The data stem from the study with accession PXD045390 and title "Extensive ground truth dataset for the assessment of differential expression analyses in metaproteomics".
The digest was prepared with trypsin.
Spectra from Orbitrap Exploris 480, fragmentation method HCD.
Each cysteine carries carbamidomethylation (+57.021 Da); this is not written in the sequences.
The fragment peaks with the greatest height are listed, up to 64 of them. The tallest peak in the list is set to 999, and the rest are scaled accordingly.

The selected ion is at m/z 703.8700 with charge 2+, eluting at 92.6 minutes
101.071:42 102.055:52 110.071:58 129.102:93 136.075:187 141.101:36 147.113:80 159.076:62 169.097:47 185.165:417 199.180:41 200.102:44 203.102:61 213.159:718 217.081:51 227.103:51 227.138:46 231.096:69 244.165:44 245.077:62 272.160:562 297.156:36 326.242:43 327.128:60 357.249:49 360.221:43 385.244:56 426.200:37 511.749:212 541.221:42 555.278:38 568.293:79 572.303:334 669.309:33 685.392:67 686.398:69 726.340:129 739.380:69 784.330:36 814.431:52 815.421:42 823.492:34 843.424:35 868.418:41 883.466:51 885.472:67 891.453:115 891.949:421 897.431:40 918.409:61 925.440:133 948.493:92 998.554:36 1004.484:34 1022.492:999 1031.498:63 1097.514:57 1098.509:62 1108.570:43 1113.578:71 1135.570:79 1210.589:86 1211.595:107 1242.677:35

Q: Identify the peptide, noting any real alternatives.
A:
  TGILPGEGAFYGPK - 0.99

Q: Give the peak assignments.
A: 102.055 [immonium E]; 129.102 [y1-18]; 136.075 [immonium Y]; 147.113 [y1]; 159.076 [b2]; 227.138 [y2-17]; 244.165 [y2]; 272.160 [b3]; 357.249 [a4]; 385.244 [b4]; 426.200 [y8-17^2]; 511.749 [y10^2]; 568.293 [y11^2]; 739.380 [y7]; 868.418 [y8]; 925.440 [y9]; 1004.484 [y10-18]; 1022.492 [y10]; 1135.570 [y11]
Looks chimeric with: VLIPEENAKDLAEIPDNVK [z=3] - 213.159 [b2]; 326.242 [b3]; 360.221 [y3]; 572.303 [y5]; 814.431 [y7]; 885.472 [y8]; 998.554 [y9]; 1113.578 [y10]